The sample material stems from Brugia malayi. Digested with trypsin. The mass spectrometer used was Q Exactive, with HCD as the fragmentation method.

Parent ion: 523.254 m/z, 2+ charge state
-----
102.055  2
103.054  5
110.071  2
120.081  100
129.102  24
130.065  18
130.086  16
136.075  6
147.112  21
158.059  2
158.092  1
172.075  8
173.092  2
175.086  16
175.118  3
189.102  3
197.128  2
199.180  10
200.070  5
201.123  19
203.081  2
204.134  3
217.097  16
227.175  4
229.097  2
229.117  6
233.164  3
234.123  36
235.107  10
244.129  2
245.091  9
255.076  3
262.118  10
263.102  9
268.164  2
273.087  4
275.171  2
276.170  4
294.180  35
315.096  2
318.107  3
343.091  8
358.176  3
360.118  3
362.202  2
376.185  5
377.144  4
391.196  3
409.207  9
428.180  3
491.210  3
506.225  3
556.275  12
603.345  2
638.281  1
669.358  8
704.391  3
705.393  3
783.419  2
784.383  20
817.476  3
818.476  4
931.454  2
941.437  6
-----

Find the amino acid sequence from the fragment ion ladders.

At charge 2+, a precursor m/z of 523.254 gives a neutral mass of 1044.493 Da.

y ions, from the C-terminus, starting at water plus a proton (19.018):
y1 147.112: +128.094 = K
y2 294.180: +147.068 = F
y3 409.207: +115.027 = D
y4 556.275: +147.068 = F
y5 669.358: +113.083 = L/I
y6 784.383: +115.025 = D
y7 931.454: +147.071 = F
The last y ion falls 114.05 short of MH+, which corresponds to N

The b series goes from the N-terminus, and its starting value is a proton (1.007):
b2 262.118: +261.111 = possibly F + N (order not shown)
b3 377.144: +115.026 = D

Result: NFDIFDFK, 1044.492 Da (calculated). The masses do not tell L from I, so that choice is not read from the ladders.

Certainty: 99%
Ion assignments: 120.081 [immonium F]; 129.102 [y1-H2O]; 130.086 [y1-NH3]; 147.112 [y1]; 201.123 [internal DI-CO]; 229.117 [internal DI]; 234.123 [a2]; 235.107 [internal FD-CO]; 245.091 [b2-NH3]; 262.118 [b2]; 263.102 [internal FD]; 276.170 [y2-H2O]; 294.180 [y2]; 360.118 [b3-NH3]; 376.185 [internal FDI]; 377.144 [b3]; 391.196 [y3-H2O]; 409.207 [y3]; 491.210 [internal DIFD]; 556.275 [y4]; 669.358 [y5]; 784.383 [y6]; 931.454 [y7]